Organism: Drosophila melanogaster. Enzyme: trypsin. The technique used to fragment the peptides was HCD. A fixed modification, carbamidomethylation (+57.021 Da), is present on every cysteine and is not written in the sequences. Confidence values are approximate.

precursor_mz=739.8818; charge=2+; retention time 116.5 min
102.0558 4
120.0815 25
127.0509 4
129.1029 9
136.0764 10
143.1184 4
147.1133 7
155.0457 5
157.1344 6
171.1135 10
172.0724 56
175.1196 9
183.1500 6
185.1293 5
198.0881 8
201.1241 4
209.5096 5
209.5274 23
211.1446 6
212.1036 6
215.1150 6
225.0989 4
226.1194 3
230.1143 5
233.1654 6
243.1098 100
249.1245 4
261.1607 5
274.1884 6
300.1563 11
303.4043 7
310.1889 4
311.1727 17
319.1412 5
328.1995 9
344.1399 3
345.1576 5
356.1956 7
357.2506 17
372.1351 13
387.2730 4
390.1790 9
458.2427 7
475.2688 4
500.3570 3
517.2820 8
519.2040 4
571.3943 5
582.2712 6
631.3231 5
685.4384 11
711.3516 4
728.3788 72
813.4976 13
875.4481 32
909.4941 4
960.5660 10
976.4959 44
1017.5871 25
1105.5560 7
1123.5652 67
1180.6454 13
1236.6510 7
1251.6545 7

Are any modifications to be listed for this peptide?
No modification to report.

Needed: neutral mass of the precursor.
The neutral mass is 1477.749 Da, from (m/z − 1.00728) × 2.

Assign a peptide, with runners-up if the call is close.
GNAIFTFPNCPIK
Estimated probability: 0.99

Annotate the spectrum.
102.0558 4 unknown
120.0815 25 Imm-F
127.0509 4 unknown
129.1029 9 y1-H2O
136.0764 10 unknown
143.1184 4 unknown
147.1133 7 y1
155.0457 5 b2-NH3
157.1344 6 int(AI-CO)
171.1135 10 unknown
172.0724 56 b2
175.1196 9 unknown
183.1500 6 int(PI-CO)
185.1293 5 int(AI)
198.0881 8 unknown
201.1241 4 unknown
209.5096 5 unknown
209.5274 23 unknown
211.1446 6 int(PI)
212.1036 6 int(PN)
215.1150 6 a3
225.0989 4 b3-H2O
226.1194 3 unknown
230.1143 5 unknown
233.1654 6 int(IF-CO)
243.1098 100 b3
249.1245 4 int(FT)
261.1607 5 int(IF)
274.1884 6 unknown
300.1563 11 unknown
303.4043 7 unknown
310.1889 4 unknown
311.1727 17 unknown
319.1412 5 unknown
328.1995 9 a4
344.1399 3 unknown
345.1576 5 unknown
356.1956 7 b4
357.2506 17 y3
372.1351 13 int(PNC)
387.2730 4 unknown
390.1790 9 unknown
458.2427 7 unknown
475.2688 4 unknown
500.3570 3 unknown
517.2820 8 y4
519.2040 4 int(FPNC)
571.3943 5 unknown
582.2712 6 int(PNCPI)
631.3231 5 y5
685.4384 11 unknown
711.3516 4 y6-NH3
728.3788 72 y6
813.4976 13 unknown
875.4481 32 y7
909.4941 4 unknown
960.5660 10 unknown
976.4959 44 y8
1017.5871 25 unknown
1105.5560 7 y9-H2O
1123.5652 67 y9
1180.6454 13 unknown
1236.6510 7 y10
1251.6545 7 unknown
Probably mixed in: LGEYGFQNALIVR/2 at m/z 740.40, with 171.1135 (b2) | 175.1196 (y1) | 274.1884 (y2) | 300.1563 (b3) | 387.2730 (y3) | 500.3570 (y4) | 571.3943 (y5) | 685.4384 (y6) | 813.4976 (y7) | 960.5660 (y8) | 1017.5871 (y9) | 1180.6454 (y10)